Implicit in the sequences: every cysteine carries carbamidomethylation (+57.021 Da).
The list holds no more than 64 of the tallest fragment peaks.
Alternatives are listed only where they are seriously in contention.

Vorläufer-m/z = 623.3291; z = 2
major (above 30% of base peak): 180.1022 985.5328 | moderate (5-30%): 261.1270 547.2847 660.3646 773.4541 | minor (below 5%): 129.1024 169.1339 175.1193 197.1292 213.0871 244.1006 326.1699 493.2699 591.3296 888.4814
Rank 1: IM[+15.9949]PDIIATAER, 99%
Modified residues: oxidation on M2
Calculated monoisotopic mass: 1244.6435 Da
Precursor mass error: +0.1 ppm
Intensity explained: 79%
Backbone bonds with an ion: 6 of 10
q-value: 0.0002
Observed mass: 1244.644 Da
Assignments: {"175.12": "y1+", "197.13": "b2-CH4SO+", "213.09": "PD internal", "261.13": "b2+", "326.17": "PDI internal", "493.27": "y9++", "547.28": "y5+", "591.33": "precursor-CH4SO++", "660.36": "y6+", "773.45": "y7+", "888.48": "y8+", "985.53": "y9+"}

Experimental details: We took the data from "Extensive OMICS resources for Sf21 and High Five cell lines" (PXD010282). Species in the dataset: Spodoptera frugiperda and Trichoplusia ni. Sample conditions: strain: High Five; material: cells; extract: tryptic peptides, high pH reversed-phase prefractionated; method: MaxQuant Andromeda peak list, HCD FTMS. Proteolysis was carried out with trypsin. Fragment m/z values are singly charged equivalents where a charge could be assigned, and as recorded otherwise.